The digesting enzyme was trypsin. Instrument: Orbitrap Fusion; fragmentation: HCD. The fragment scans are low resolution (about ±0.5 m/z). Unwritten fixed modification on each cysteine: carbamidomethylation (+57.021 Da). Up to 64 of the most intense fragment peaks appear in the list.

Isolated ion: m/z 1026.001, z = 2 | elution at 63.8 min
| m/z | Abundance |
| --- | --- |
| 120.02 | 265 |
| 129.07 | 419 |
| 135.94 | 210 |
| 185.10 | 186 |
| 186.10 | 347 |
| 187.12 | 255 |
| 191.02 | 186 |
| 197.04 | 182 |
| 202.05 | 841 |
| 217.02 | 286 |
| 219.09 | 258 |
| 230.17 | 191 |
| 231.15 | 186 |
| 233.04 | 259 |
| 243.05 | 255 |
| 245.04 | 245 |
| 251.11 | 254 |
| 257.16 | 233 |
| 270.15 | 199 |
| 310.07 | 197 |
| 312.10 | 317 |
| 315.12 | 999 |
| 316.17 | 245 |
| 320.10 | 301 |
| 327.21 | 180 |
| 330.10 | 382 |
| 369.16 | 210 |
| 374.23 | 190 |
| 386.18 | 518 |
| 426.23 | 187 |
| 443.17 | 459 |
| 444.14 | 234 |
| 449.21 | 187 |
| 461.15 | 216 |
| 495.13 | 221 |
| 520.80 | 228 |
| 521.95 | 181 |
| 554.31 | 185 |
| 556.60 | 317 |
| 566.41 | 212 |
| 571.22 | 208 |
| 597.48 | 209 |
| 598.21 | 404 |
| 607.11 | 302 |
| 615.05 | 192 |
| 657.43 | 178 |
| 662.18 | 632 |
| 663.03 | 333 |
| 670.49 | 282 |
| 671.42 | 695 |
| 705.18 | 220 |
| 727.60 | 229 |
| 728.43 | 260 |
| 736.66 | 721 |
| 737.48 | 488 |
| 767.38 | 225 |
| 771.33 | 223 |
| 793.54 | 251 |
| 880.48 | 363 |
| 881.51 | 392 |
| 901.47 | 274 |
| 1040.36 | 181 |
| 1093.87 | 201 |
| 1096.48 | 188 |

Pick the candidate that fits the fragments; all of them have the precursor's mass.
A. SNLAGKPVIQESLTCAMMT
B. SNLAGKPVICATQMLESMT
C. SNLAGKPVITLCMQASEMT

Answer: B

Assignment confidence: very high
What each peak is:
120.02  y1
185.10  b2-NH3
202.05  b2
233.04  y2-H2O
251.11  y2
315.12  b3
320.10  y3-H2O
369.16  b4-NH3
386.18  b4
426.23  b5-NH3
443.17  b5
554.31  b6-NH3
571.22  b6
767.38  b8
880.48  b9